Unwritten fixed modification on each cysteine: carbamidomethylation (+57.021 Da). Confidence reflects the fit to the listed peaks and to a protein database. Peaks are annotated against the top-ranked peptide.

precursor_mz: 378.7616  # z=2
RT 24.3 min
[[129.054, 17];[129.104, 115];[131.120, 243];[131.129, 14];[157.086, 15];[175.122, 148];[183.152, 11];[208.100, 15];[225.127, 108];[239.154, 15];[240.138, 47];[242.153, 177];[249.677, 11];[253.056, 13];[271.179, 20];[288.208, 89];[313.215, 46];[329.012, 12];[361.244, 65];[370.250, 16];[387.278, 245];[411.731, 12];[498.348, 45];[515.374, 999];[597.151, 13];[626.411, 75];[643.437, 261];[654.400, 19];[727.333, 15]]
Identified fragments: 175.122 y1 +R, 288.208 y2 +L, 387.278 y3 +V, 515.374 y4 +K, 643.437 y5 +Q, 242.153 b2 +LQ, 370.250 b3 +K, 271.179 y2-NH3, 498.348 y4-NH3, 249.677 y4-NH3++, 626.411 y5-NH3, 225.127 b2-NH3
First choice: LQKVLR
P(correct): 90%
Other contenders: IQKVLR 5%
The sequence fits with Ile and with Leu.
Explained intensity: 76%; Cleavages seen: 5 of 5; Neutral mass: 755.509 Da; Order not fixed by the main ion series: none

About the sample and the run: Organism: Homo sapiens. Ions fragmented via HCD.